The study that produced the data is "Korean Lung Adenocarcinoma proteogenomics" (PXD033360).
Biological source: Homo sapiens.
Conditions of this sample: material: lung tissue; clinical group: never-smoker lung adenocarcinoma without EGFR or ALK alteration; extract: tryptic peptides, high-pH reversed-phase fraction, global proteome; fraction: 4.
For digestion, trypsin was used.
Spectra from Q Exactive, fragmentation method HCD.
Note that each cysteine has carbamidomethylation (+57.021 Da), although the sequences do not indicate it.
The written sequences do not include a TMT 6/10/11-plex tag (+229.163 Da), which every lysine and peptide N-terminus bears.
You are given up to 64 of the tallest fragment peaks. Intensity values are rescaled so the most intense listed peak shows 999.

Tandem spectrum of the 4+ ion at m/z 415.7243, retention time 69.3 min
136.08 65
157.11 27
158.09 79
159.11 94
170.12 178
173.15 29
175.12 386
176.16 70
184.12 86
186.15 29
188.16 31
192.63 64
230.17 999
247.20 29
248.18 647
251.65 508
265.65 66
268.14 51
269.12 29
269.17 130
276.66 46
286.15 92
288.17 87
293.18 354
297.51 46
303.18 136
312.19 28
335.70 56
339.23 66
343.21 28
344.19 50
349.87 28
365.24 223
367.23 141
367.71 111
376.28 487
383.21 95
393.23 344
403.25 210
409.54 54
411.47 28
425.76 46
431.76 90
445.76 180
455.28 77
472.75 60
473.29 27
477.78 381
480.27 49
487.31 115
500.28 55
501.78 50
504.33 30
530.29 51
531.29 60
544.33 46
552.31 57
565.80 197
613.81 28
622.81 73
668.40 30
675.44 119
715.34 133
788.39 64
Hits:
- YHSVRQEDLQR - 99%
Chemical formula: C68[13C]4H115N22[15N]O22 | Calculated monoisotopic mass: 1658.8692 Da | Share of listed intensity explained: 37% | Source protein: Protrudin (ZFYVE27, Q5T4F4) | Location: 127-137 | Protein's organism: Homo sapiens | Measured neutral mass: 1658.868 Da | Order taken from the database: S3-V4, Q6-E7
Interpreted peaks: 136.08 [immonium Y], 157.11 [y1-H2O], 158.09 [y1-NH3], 175.12 [y1], 230.17 [intact tag], 265.65 [b2++], 286.15 [y2-NH3], 303.18 [y2], 343.21 [internal-SVR], 365.24 [a1], 393.23 [b1], 411.47 [parent-NH3++++], 472.75 [y7++], 480.27 [internal-HSVR], 530.29 [b2], 531.29 [y4], 565.80 [y9++], 613.81 [b8-H2O++], 622.81 [b8++], 788.39 [y6]